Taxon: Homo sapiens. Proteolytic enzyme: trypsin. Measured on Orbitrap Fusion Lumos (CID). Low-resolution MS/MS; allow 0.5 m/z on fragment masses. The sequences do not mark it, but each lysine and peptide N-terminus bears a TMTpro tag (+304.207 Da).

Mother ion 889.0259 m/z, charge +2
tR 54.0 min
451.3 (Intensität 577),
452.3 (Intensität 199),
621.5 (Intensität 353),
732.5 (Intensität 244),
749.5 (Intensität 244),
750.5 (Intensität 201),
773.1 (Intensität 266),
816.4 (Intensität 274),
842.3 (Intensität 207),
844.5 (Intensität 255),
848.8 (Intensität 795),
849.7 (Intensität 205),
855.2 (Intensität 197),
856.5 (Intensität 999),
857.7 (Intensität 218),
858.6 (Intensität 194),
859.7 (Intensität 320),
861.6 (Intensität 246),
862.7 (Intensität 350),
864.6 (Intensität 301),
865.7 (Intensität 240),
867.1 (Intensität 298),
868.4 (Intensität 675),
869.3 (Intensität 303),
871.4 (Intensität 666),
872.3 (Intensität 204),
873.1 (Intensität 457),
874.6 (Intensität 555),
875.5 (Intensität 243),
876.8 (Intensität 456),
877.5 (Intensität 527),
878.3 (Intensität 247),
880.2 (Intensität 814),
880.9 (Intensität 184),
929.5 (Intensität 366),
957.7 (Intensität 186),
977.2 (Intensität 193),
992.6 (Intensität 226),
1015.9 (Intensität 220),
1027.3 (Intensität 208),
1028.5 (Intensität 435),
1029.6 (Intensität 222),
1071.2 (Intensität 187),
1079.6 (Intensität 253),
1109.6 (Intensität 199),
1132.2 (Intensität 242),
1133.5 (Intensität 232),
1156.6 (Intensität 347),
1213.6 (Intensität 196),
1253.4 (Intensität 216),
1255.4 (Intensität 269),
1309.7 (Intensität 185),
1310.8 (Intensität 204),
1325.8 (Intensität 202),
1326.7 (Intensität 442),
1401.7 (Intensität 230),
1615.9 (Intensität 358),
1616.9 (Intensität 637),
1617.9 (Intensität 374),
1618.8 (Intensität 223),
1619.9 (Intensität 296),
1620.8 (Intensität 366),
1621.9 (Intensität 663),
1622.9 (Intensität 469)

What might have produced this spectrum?
1. FGGSYIVQGLK [secure]

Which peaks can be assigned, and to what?
880.2 precursor-H2O²⁺, 451.3 y1, 1326.7 b10, 1028.5 b7, 929.5 b6, 621.5 y3, 1156.6 b8, 816.4 b5, 749.5 y4, 732.5 y4-NH3, 1029.6 b7 M+1, 1325.8 y10, 452.3 b1, 1213.6 b9, 1309.7 b10-NH3

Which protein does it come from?
Protein timeless homolog (TIMELESS, Q9UNS1), residues 278 to 288.